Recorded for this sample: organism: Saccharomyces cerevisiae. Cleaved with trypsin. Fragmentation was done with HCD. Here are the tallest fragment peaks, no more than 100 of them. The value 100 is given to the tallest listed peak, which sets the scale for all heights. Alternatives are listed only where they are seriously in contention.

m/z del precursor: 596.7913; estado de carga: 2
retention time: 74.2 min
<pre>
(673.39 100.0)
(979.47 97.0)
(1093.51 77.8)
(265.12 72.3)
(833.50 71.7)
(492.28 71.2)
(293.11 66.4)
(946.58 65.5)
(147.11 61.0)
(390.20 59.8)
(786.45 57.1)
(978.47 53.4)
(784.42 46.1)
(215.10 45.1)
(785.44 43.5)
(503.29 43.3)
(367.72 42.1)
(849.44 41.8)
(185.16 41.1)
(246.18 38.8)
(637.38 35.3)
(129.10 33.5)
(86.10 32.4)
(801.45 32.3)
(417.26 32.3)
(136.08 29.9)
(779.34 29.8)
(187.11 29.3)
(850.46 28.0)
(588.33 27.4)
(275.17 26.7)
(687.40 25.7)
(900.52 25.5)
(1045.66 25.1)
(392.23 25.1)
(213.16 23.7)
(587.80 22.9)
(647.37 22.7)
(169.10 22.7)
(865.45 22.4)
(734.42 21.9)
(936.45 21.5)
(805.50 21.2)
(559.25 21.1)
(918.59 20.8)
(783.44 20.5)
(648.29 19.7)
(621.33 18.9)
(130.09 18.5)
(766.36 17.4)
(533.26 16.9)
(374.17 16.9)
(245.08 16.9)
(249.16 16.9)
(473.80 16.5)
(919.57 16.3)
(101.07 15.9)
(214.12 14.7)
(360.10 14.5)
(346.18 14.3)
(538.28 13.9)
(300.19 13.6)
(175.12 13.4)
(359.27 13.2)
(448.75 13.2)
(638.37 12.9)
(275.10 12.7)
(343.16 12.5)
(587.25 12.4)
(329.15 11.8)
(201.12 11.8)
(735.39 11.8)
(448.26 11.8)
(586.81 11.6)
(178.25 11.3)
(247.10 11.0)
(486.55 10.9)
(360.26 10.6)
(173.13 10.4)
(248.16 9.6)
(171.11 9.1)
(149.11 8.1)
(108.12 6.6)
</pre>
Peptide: VDEDLEPTFK (0.99)
Mods: none | Error: +1.8 ppm | Intensity explained: 23% | Cleavages seen: 7 of 9 | Measured neutral mass: 1191.568 Da
Assignments:
ion	m/z
y1	147.11
y4	492.28
y5	621.33
y6	734.42
y7	849.44
y8	978.47
y9	1093.51
b2	215.10
y1-H2O	129.10
y1-NH3	130.09
a2	187.11
parent-H2O 2+	587.80
int. DED	360.10
imm. L/I	86.10